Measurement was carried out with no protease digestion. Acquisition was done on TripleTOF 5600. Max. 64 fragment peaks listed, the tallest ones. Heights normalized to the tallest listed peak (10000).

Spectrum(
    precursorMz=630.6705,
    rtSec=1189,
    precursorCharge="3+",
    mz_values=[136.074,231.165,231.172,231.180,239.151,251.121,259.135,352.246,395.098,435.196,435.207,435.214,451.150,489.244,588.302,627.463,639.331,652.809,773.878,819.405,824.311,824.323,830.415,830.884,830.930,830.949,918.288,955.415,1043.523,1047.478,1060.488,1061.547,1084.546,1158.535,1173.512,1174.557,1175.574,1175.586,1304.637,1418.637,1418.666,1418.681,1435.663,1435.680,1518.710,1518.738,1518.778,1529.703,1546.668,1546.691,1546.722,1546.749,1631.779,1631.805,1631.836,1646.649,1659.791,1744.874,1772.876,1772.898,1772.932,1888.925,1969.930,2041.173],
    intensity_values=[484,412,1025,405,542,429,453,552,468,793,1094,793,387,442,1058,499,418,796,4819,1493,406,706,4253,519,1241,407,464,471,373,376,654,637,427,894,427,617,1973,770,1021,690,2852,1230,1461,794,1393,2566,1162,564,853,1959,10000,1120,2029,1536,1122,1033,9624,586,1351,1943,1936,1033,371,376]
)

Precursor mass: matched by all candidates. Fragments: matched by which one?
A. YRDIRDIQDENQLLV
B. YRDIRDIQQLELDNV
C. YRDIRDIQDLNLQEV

Choice A (YRDIRDIQDENQLLV).

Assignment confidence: 99%
Peaks accounted for: 136.074: Y immonium, 231.172: y2, 435.196: b3, 588.302: b9^2+, 652.809: b10^2+, 773.878: b12^2+, 819.405: b6, 830.415: y7, 1043.523: b8-NH3, 1158.535: b9-NH3, 1175.586: b9, 1304.637: b10, 1418.666: b11, 1518.738: a12, 1529.703: b12-NH3, 1546.722: b12, 1631.805: a13, 1659.791: b13, 1772.898: b14